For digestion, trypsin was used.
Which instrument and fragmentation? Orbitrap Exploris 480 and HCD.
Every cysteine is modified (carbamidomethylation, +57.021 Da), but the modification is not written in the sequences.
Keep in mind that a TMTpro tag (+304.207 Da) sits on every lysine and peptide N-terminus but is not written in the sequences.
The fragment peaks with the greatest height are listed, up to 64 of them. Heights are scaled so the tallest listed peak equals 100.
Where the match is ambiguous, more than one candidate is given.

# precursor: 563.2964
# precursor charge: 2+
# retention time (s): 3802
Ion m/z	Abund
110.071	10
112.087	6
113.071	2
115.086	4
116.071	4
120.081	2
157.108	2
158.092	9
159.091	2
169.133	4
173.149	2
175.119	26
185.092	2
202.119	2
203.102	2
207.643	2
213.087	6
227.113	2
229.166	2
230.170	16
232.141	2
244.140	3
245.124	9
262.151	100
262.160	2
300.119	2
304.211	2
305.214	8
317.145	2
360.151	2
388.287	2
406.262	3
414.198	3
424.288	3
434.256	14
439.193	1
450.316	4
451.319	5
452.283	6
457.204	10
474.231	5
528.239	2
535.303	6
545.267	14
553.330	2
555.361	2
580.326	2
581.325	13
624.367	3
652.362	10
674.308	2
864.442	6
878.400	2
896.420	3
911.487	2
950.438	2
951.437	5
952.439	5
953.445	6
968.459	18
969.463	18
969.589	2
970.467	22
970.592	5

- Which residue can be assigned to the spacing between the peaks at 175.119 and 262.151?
  The gap comes to 87.032. The residue that fits is serine (S), residue mass 87.032.

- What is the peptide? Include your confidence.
  FEAPDSR, fairly confident

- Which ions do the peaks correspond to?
  y1 = 175.119, y2 = 262.151, y4 = 474.231, y5 = 545.267, y6 = 674.308, b1 = 452.283, b2 = 581.325, b3 = 652.362, b5 = 864.442, y1-H2O = 157.108, y1-NH3 = 158.092, y2-H2O = 244.140, y2-NH3 = 245.124, y3-NH3 = 360.151, y4-NH3 = 457.204, y5-NH3 = 528.239, a1 = 424.288, a2 = 553.330, a3 = 624.367, internal PD-CO = 185.092, internal PD = 213.087, internal PDS = 300.119, imm R-NH3 = 112.087, imm F = 120.081, intact tag = 305.214

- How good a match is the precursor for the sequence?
  The calculated m/z equals 563.2966; accordingly, the error equals -0.4 ppm.